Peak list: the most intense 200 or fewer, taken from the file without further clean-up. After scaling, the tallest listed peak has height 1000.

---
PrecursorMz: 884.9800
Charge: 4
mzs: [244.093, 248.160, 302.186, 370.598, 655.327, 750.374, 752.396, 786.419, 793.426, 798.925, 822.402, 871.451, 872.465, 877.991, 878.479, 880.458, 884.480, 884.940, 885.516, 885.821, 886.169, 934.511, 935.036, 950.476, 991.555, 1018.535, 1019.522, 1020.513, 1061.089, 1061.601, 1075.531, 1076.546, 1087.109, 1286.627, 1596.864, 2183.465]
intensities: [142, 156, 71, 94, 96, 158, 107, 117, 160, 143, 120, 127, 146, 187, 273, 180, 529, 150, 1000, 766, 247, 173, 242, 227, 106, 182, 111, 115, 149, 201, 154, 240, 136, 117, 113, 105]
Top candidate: IIAPPERKYSVWIGGSILASLSTFQQM(+15.99)WITK
Match probability: 60%
Measured neutral mass: 3535.891 Da
Ions assigned: y2 248.16, y6 822.40, b16++ 877.99, b17++ 934.51, y7 950.48, b20-H2O++ 1061.09

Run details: Taxon: Danio rerio. Sample details: material: regenerating mandible tissue. Enzyme: trypsin. The measurements were made on Q Exactive HF. Peaks come from MaxQuant's processed lists, in which most multiply charged fragments are given as 1+.